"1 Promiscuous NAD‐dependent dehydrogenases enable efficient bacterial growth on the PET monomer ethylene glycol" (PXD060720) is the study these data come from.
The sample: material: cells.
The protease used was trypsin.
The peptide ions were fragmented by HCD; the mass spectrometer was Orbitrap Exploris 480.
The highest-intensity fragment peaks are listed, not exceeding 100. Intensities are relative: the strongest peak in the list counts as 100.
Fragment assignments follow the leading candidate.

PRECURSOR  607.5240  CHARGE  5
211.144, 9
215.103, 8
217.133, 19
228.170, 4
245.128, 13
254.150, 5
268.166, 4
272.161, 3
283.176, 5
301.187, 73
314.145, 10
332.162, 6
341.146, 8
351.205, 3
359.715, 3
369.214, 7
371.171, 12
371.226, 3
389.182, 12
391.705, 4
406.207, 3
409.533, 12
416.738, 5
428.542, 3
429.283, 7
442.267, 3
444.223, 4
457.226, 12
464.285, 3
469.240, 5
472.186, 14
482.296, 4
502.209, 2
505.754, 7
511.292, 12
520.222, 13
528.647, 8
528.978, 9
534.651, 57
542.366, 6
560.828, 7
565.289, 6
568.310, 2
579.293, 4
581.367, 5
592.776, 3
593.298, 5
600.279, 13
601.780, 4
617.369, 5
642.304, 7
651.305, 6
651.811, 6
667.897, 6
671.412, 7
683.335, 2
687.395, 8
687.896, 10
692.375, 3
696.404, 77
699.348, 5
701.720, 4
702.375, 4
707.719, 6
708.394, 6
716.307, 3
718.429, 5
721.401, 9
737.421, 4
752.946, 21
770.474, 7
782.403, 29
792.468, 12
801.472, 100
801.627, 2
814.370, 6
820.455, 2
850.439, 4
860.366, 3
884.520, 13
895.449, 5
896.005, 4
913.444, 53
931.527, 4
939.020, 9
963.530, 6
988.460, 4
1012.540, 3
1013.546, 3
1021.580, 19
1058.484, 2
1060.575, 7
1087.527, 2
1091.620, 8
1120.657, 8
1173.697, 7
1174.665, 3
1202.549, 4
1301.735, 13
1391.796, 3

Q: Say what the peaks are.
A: {"301.187": "y3 +PGK", "429.283": "y4 +K", "542.366": "y5 +L", "671.412": "y6 +E", "770.474": "y7 +V", "884.520": "y8 +N", "1021.580": "y9 +H", "511.292": "y9++", "1120.657": "y10 +V", "560.828": "y10++", "617.369": "y11++ +I", "667.897": "y12++ +T", "1391.796": "y13 +G", "696.404": "y13++", "752.946": "y14++ +I", "801.472": "y15++ +P", "534.651": "y15+++", "939.020": "y18++ +SGM", "707.719": "y20+++ +PF", "215.103": "b2 +VD", "442.267": "b4 +VK", "782.403": "b8", "391.705": "b8++", "913.444": "b9 +M", "457.226": "b9++", "505.754": "b10++ +P", "579.293": "b11++ +F", "283.176": "y3-H2O", "687.395": "y13-H2O++", "687.896": "y13-NH3++", "792.468": "y15-H2O++", "642.304": "b13-H2O++", "211.144": "internal PI", "217.133": "internal PF-CO", "228.170": "internal VK", "245.128": "internal PF", "254.150": "internal IGT-H2O", "268.166": "internal PIG", "272.161": "internal IGT", "332.162": "internal PFS", "341.146": "internal PGN(deam)A", "369.214": "internal PIGT", "371.226": "internal ELK", "389.182": "internal PFSG", "472.186": "internal PGN(deam)AM", "482.296": "internal PIGTI", "520.222": "internal PFSGM", "581.367": "internal PIGTIV"}

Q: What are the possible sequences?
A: VDVKPGN(deam)AMPFSGMPIGTIVHNVELKPGK
Reliability: 0.90
Other possibilities: -

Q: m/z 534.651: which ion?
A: The ion y15+++ gives the peak at m/z 534.651; it corresponds to the last 15 residues (PIGTIVHNVELKPGK), charge 3+.

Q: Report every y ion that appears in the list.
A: y3, y4, y5, y6, y7, y8, y9, y10, y11, y12, y13, y14, y15, y18 and y20.

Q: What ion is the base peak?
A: At m/z 801.472 the ion is y15++, which denotes the last 15 residues (PIGTIVHNVELKPGK), charge 2+.